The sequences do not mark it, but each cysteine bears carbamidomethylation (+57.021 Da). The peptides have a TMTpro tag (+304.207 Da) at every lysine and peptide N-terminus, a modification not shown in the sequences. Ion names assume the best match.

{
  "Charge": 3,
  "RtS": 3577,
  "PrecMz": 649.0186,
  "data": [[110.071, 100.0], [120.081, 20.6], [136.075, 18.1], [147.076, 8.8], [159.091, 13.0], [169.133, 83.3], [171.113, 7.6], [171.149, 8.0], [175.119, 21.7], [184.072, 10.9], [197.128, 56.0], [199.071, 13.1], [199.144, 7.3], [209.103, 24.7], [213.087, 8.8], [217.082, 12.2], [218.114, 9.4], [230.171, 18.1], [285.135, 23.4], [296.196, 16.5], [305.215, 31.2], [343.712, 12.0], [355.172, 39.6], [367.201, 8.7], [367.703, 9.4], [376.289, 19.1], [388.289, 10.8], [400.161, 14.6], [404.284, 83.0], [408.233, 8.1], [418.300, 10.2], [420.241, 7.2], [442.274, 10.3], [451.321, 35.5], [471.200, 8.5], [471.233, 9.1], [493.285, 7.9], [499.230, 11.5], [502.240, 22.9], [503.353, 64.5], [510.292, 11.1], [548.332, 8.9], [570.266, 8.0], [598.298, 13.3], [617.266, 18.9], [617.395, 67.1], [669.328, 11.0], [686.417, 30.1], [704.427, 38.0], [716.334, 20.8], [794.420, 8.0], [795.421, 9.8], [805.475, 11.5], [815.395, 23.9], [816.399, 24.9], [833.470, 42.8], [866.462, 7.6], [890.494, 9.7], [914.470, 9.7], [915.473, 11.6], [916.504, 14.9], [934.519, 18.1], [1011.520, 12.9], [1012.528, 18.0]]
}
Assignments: y1 +Q 147.076, y2 +A 218.114, y3 +H 355.172, y4 +F 502.240, y5 +D 617.266, y6 +V 716.334, y7 +V 815.395, y8 +V 914.470, y9 +P 1011.520, b1 +V 404.284, b2 +V 503.353, b3 +N 617.395, b4 +S 704.427, b5 +E 833.470, b6 +T 934.519, b4-H2O 686.417, b6-H2O 916.504, a1 376.289, a5 805.475, int. PV-CO 169.133, int. VV-CO 171.149, int. PV 197.128, int. SE-H2O 199.071, int. VV 199.144, int. HA 209.103, int. SE 217.082, int. FH 285.135, int. PVV 296.196, int. DFH 400.161, int. DFHA 471.200, int. VDFH 499.230, int. PVVVD 510.292, imm H 110.071, imm F 120.081, intact tag 305.215, y7 13C 816.399
Candidates:
* VVNSETPVVVDFHAQ (0.99)
Molecular formula: C81[13C]7H138N20[15N]2O27 | Calculated mass: 1944.0277 Da | Explained intensity: 75% | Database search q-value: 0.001 | Species: Homo sapiens | Termini: one end was not made by the enzyme | Order taken from the database: none

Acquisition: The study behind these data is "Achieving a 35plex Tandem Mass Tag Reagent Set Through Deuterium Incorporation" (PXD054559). Taxonomy: Homo sapiens. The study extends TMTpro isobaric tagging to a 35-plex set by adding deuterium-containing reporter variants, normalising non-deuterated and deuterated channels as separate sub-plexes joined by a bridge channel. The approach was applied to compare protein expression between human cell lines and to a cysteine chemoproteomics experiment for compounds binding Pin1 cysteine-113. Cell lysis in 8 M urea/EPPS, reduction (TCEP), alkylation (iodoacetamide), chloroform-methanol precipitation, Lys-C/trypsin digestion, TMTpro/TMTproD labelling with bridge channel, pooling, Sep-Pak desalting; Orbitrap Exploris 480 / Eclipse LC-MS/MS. The sample: material: cells. enzyme=trypsin. Fragmentation was done with HCD.